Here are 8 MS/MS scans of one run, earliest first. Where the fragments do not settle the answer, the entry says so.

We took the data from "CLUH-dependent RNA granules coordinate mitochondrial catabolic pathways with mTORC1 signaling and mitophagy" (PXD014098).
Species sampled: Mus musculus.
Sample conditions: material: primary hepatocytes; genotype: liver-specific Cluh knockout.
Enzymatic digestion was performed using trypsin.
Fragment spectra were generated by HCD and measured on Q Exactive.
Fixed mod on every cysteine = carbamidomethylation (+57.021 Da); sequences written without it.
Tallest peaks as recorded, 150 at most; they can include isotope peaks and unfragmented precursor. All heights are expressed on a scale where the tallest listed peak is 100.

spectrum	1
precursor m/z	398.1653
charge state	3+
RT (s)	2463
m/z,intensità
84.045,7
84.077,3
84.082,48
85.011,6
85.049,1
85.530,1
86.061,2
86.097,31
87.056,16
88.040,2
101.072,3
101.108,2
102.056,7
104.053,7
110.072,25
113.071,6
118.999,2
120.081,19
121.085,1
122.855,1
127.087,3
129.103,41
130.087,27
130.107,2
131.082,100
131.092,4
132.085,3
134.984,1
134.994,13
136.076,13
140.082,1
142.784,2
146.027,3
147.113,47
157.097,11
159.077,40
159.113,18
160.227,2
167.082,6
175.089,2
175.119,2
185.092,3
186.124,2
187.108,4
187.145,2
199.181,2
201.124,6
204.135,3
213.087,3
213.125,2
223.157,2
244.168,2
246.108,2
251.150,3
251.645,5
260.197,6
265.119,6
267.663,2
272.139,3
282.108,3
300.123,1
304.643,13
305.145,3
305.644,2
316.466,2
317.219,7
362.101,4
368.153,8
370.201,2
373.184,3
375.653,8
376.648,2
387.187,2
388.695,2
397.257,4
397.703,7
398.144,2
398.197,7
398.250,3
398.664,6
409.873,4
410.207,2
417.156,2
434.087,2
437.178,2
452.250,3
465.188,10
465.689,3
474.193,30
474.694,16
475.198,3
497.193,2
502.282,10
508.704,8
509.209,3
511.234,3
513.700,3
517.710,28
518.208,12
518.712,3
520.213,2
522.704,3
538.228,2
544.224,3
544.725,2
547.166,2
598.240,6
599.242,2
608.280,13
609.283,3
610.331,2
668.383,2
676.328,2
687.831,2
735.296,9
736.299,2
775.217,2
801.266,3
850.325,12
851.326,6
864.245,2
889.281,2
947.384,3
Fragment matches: no assignments
Plausible peptides: no reliable match
Precursor neutral mass: 1191.474 Da

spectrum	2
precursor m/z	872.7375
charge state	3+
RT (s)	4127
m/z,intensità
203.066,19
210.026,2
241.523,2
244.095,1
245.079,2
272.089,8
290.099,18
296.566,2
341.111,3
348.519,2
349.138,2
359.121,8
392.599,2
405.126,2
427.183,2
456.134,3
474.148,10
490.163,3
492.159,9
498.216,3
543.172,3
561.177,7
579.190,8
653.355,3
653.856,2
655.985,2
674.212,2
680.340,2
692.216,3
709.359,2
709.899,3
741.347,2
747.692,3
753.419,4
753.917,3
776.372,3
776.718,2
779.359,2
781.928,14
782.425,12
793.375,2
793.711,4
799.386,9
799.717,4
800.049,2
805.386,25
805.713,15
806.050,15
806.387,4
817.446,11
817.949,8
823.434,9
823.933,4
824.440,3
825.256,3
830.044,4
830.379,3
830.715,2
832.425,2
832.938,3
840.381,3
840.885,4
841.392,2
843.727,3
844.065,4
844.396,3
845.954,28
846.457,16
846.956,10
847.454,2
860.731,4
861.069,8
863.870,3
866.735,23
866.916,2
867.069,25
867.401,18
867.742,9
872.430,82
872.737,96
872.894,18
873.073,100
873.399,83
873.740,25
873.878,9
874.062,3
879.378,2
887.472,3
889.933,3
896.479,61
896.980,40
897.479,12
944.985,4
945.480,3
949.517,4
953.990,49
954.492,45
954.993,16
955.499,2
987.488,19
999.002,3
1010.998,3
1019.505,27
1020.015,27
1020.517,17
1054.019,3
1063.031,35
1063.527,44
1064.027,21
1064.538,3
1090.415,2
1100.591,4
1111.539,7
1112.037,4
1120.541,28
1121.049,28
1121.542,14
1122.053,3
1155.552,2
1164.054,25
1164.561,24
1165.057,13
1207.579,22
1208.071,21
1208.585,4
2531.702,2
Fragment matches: no assignments
Plausible peptides: none found
Precursor neutral mass: 2615.191 Da

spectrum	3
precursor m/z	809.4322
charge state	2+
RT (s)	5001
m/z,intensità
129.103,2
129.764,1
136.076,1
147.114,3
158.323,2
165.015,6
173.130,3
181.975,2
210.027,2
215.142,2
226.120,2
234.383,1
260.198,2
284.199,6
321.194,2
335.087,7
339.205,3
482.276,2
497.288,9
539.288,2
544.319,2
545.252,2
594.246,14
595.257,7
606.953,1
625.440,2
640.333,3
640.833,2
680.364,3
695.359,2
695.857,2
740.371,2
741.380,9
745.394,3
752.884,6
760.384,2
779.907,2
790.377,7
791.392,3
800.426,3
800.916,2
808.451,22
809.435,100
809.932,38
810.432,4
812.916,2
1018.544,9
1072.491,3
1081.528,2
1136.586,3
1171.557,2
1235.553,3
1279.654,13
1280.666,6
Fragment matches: no assignments
Plausible peptides: no peptide assigned
Precursor neutral mass: 1616.850 Da

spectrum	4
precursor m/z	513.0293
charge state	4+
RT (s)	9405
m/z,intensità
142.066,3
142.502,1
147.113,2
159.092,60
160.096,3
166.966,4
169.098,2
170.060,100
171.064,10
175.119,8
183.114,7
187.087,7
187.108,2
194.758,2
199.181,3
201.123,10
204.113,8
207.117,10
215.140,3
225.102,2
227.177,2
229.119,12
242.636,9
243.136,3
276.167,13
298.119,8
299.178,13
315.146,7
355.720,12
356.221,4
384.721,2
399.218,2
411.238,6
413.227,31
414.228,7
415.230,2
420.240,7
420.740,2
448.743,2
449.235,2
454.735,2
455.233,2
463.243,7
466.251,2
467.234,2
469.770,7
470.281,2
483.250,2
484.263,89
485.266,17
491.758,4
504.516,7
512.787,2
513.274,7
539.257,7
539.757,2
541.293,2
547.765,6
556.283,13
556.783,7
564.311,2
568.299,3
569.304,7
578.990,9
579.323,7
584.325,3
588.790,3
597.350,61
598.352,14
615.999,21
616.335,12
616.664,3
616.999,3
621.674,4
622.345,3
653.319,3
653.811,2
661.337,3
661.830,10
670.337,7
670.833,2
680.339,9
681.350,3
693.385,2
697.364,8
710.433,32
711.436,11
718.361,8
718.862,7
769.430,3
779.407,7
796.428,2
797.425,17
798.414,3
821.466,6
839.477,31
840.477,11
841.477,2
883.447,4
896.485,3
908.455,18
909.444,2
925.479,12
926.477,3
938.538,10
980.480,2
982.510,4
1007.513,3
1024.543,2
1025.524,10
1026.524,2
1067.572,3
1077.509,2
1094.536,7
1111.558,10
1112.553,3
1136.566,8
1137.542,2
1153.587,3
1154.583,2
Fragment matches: no assignments
Plausible peptides: not identified
Precursor neutral mass: 2048.088 Da

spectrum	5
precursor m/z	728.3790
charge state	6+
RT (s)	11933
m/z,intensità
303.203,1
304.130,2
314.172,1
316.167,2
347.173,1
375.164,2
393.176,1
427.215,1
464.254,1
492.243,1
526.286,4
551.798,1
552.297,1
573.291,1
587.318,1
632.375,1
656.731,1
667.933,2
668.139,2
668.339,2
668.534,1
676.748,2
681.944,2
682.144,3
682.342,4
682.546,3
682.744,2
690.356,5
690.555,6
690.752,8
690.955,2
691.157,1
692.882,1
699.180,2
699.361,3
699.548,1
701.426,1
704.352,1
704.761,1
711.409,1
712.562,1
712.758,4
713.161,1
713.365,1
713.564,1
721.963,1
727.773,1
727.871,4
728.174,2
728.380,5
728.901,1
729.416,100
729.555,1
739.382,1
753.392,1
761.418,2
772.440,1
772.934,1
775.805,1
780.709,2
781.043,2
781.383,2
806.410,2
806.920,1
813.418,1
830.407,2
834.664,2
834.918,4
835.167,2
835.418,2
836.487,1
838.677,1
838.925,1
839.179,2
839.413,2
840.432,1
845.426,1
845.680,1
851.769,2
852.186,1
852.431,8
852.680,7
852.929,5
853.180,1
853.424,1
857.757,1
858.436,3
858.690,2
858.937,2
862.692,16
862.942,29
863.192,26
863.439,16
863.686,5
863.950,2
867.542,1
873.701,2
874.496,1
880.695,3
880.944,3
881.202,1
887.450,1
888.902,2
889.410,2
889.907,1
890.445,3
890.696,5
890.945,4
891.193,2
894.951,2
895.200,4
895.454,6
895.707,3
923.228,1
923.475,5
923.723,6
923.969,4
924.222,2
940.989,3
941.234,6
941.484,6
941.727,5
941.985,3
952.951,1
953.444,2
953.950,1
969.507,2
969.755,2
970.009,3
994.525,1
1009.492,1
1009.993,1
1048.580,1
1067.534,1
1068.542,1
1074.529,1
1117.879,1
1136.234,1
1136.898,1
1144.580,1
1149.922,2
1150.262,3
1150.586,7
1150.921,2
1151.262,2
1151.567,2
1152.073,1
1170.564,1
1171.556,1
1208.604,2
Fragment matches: no assignments
Plausible peptides: unassigned
Precursor neutral mass: 4364.230 Da

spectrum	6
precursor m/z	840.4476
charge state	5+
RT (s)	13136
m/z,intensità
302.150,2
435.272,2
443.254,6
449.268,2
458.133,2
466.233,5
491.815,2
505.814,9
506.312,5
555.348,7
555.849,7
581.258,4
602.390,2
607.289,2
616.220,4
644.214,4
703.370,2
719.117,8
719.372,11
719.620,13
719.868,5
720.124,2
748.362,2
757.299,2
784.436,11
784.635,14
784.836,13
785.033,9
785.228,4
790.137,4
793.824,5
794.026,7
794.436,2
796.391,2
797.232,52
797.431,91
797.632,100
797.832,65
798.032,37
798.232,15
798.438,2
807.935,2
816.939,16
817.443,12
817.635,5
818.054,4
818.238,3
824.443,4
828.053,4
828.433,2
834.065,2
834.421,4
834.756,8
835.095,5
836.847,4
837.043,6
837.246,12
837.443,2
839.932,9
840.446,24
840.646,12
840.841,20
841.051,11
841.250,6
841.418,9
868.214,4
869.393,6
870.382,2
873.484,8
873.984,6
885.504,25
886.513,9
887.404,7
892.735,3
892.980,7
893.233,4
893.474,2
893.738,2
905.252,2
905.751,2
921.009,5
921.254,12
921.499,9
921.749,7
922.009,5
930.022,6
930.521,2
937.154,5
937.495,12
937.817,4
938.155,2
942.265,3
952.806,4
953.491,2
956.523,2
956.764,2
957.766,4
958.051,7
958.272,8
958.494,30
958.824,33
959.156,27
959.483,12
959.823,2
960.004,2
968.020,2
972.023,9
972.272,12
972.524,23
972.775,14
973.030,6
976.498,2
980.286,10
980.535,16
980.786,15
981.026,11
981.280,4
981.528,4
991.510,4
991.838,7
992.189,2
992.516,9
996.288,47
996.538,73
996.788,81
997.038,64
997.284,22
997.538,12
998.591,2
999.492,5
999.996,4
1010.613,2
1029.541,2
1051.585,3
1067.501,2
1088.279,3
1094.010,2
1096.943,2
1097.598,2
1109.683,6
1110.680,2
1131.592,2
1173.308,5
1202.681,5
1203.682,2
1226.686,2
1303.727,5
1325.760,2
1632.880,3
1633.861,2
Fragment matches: no assignments
Plausible peptides: no confident match
Precursor neutral mass: 4197.202 Da
Seems to contain ions of: QECGWLLPTMTGFLPADVKLDK/3 at m/z 840.43, with y5 602.390, y8 885.504, b7 887.404, y9 998.591, y11 1202.681, y12 1303.727

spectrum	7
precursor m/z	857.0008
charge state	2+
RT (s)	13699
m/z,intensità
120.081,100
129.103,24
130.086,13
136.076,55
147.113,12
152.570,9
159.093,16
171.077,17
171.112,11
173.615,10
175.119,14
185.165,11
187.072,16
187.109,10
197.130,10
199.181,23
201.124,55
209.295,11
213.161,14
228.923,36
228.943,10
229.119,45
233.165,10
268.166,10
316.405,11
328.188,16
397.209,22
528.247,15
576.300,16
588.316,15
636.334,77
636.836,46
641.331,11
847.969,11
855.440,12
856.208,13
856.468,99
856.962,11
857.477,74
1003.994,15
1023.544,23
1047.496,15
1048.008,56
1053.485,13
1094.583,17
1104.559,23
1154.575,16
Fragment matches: no assignments
Plausible peptides: no peptide assigned
Precursor neutral mass: 1711.987 Da

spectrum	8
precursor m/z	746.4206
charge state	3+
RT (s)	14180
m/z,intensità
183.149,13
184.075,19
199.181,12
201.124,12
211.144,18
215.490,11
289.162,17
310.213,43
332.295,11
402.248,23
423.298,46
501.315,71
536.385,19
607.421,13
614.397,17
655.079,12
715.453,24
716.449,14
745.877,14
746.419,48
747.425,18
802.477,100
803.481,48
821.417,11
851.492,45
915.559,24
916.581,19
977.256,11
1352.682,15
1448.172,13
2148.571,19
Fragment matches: no assignments
Plausible peptides: no confident match
Precursor neutral mass: 2236.240 Da